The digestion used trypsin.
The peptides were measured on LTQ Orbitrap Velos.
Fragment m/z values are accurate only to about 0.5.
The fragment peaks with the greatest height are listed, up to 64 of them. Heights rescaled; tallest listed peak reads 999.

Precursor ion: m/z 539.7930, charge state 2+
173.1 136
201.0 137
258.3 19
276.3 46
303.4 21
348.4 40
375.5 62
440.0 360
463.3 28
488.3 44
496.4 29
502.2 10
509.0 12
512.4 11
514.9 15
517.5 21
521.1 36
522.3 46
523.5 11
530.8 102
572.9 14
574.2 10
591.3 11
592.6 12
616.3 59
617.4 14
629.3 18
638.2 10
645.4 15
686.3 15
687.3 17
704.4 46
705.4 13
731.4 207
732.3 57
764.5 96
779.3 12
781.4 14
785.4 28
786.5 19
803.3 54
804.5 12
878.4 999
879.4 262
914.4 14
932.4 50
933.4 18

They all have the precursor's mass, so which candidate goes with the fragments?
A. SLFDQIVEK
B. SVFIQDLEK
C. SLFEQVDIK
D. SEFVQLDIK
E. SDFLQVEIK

Select A (SLFDQIVEK).

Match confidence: 99%
Fragment annotation:
276.3  y2
488.3  y4
616.3  y5
731.4  y6
878.4  y7
440.0  y7++
496.4  y8++
201.0  b2
463.3  b4
704.4  b6
803.3  b7
932.4  b8
785.4  b7-H2O
173.1  a2
530.8  precursor-H2O++
617.4  y5 13C
705.4  b6 13C
732.3  y6 13C
804.5  b7 13C
879.4  y7 13C
933.4  b8 13C